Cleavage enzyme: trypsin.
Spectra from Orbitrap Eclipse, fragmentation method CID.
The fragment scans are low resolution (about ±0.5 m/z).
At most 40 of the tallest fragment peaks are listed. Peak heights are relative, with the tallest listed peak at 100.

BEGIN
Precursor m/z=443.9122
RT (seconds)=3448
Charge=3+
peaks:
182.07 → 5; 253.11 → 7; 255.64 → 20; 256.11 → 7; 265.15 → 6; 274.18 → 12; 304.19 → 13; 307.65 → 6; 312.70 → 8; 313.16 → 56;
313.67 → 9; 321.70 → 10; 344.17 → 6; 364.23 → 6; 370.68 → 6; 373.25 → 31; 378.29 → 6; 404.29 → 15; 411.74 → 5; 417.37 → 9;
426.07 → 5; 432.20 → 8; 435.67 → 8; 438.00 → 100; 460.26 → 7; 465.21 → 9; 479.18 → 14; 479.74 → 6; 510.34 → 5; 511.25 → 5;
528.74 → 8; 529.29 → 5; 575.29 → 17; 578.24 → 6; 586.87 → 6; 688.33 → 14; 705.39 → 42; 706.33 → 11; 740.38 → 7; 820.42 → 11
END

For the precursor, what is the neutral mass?
It is 1328.715 Da, since (m/z − 1.00728) × 3 gives that value.

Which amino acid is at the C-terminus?
The residue is arginine (R).

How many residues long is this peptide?
8 residues.

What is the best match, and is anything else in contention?
[TMTpro]-VWDDHVVR
Assignment confidence: firm, 99%

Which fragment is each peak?
255.64	y4++
274.18	y2
313.16	y5++
370.68	y6++
373.25	y3
404.29	b1
438.00	precursor-H2O+++
479.18	b5++
510.34	y4
528.74	b6++
578.24	b7++
688.33	b3-NH3
705.39	b3
706.33	b3 iso1
740.38	y6
820.42	b4